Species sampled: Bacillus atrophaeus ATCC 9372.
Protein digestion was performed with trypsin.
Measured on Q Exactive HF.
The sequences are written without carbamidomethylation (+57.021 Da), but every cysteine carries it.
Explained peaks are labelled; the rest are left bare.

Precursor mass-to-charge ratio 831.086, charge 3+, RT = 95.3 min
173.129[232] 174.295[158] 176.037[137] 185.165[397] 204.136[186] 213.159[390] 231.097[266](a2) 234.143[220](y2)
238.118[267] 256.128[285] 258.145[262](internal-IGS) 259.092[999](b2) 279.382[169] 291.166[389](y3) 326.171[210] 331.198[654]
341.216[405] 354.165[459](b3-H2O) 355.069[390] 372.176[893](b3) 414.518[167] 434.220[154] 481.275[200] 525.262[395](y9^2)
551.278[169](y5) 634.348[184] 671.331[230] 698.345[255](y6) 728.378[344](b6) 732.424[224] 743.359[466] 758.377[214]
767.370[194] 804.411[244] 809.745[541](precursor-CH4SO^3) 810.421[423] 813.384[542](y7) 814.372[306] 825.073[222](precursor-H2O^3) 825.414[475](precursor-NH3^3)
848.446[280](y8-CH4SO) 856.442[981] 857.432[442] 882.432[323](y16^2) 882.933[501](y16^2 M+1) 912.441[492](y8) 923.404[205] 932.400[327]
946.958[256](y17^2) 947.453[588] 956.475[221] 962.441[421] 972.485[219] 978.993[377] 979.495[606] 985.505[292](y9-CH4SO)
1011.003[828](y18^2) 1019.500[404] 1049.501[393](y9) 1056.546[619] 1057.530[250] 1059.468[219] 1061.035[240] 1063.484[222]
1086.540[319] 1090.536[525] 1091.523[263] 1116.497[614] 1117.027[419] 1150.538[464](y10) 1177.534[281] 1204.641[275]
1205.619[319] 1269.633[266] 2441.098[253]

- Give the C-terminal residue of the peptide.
  K, that is, lysine.

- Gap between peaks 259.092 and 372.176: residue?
  It works out to 113.084, which fits leucine or isoleucine (L/I) (residue mass 113.084).

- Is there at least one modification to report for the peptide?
  Yes (oxidation on M18).

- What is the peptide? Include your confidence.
  EELVKEGLNESITHVDFM(ox)IGSK, confident, 99%

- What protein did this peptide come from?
  Aminopeptidase (BATR1942_04990, A0ABM5LW09), residues 365 to 386.

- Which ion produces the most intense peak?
  At m/z 259.092 the ion is b2, which denotes the first 2 residues (EE), charge 1+.

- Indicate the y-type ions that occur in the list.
  y2, y3, y5, y6, y7, y8, y9, y10, y16, y17 and y18.

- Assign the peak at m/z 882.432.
  The signal at m/z 882.432 is annotated y16^2: the last 16 residues (GLNESITHVDFMIGSK), charge 2+.